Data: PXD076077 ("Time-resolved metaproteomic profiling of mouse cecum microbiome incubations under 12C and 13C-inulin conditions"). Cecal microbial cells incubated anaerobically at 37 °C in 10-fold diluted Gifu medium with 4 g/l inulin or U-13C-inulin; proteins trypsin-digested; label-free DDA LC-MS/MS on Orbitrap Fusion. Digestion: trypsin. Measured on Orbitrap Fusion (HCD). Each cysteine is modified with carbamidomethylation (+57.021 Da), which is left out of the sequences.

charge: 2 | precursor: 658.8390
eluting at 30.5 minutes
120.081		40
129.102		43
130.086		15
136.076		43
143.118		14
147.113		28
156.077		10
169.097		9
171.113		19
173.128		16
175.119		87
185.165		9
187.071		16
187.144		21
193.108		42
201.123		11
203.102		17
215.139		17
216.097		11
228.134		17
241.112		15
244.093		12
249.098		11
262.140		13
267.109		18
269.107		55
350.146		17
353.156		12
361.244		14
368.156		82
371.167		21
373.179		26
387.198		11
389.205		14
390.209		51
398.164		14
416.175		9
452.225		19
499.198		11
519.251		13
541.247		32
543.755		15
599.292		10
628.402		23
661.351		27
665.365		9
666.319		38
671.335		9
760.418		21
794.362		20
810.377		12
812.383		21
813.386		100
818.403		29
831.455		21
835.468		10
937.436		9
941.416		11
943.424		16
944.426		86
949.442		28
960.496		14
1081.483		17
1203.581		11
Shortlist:
1. LGGEEAVANTLDK, fairly confident
Modified residues: none
Cleavages seen: 9 of 12
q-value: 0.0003
Annotation:
129.102: y(1)-H2O
130.086: y(1)-NH3
143.118: a(2)
147.113: y(1)
171.113: b(2)
228.134: b(3)
262.140: y(2)
661.351: y(6)
760.418: y(7)
831.455: y(8)
960.496: y(9)
1203.581: y(12)